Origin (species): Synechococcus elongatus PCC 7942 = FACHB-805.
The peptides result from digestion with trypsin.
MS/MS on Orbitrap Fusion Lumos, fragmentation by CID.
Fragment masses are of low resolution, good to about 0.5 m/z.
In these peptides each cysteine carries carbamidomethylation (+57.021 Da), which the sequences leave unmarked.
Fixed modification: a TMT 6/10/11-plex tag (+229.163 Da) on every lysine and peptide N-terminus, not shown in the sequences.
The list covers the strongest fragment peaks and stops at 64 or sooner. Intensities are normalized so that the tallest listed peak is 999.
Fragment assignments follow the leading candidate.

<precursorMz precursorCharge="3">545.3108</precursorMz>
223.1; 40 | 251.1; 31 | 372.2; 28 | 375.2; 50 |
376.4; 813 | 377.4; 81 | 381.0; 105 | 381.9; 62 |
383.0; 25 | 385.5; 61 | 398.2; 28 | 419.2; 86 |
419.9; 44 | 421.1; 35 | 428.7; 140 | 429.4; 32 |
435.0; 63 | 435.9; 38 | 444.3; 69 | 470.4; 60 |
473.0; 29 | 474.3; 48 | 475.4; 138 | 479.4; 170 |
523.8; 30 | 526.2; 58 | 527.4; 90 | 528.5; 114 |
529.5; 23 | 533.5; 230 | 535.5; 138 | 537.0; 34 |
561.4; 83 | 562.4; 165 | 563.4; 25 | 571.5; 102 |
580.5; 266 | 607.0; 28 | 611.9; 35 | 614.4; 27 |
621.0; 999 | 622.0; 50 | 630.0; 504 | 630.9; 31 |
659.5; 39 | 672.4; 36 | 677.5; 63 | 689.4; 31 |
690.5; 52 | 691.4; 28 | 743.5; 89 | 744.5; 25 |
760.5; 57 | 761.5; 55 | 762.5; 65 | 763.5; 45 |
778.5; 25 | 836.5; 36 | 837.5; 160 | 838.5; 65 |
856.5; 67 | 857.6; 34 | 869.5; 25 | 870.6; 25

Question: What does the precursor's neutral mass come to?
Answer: The value is 1632.911 Da, the product of (m/z − 1.00728) and 3.

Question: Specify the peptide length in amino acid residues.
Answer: A total of 11 residues.

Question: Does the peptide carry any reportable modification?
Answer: Modifications to report: none.

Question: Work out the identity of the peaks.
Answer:
376.4 y1
377.4 y1 isotope
381.0 y5-H2O²⁺
428.7 b6²⁺
475.4 y2
479.4 b7²⁺
562.4 y3
563.4 y3 isotope
571.5 b9-H2O²⁺
580.5 b9²⁺
621.0 b10-H2O²⁺
630.0 b10²⁺
672.4 b4
677.5 y4
743.5 b5
744.5 b5 isotope
778.5 y5
856.5 b6
857.6 b6 isotope

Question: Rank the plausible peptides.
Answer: QQGEALTDSVK
Certainty: secure, 99%
Other candidates: none in contention

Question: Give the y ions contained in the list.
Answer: y1, y2, y3, y4 and y5.

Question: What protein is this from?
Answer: Methionine--tRNA ligase (metG, Q31P47), residues 391 to 401.

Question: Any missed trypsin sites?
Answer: Missed cleavages: none.

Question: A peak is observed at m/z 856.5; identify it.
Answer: You are looking at b6 at m/z 856.5, which corresponds to the first 6 residues (QQGEAL), charge 1+.